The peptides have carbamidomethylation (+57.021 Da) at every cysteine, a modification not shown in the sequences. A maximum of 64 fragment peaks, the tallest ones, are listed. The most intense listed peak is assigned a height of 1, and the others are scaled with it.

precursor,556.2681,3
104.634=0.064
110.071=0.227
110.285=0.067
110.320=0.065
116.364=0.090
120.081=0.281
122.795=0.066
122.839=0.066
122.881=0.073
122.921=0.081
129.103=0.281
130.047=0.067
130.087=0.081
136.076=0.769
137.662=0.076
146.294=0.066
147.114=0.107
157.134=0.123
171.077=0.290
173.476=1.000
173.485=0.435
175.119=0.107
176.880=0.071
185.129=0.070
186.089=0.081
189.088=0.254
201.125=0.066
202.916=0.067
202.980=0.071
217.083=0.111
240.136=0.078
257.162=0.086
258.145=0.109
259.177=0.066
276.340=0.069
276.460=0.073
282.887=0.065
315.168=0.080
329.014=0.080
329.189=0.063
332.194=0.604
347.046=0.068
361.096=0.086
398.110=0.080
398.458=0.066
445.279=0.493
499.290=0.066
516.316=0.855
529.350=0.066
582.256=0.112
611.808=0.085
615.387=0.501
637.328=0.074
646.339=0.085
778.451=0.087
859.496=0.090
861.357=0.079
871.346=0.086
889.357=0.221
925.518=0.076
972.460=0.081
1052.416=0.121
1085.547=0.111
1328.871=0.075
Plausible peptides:
- N[+0.9840]TDIHCFYVAIGQK (98%)
Modified residues: deamidation on N1
Formula: C74H111N19O23S
Bond coverage: 10 of 13
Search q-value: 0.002
Precursor neutral mass: 1665.782 Da
Residues the ladder does not order: N1-T2, D3-I4, G12-Q13
Explained peaks: y1 +K = 147.114, y3 +GQ = 332.194, y4 +I = 445.279, y5 +A = 516.316, y6 +V = 615.387, y7 +Y = 778.451, y8 +F = 925.518, y9 +C = 1085.547, y10²⁺ +H = 611.808, b2 +N[+0.9840]T = 217.083, b5 +DIH = 582.256, b7 +CF = 889.357, b8 +Y = 1052.416, y1-H2O = 129.103, y1-NH3 = 130.087, y2-H2O = 257.162, y2-NH3 = 258.145, y3-NH3 = 315.168, y5-NH3 = 499.290, b7-H2O = 871.346, a2 = 189.088, a7 = 861.357, int(AI-CO) = 157.134, int(AI) = 185.129, int(GQ) = 186.089, imm(H) = 110.071, imm(F) = 120.081, imm(Y) = 136.076

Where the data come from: This one is from Nitratidesulfovibrio vulgaris str. Hildenborough. Digested with trypsin. Recorded with HCD fragmentation (instrument: Orbitrap Fusion).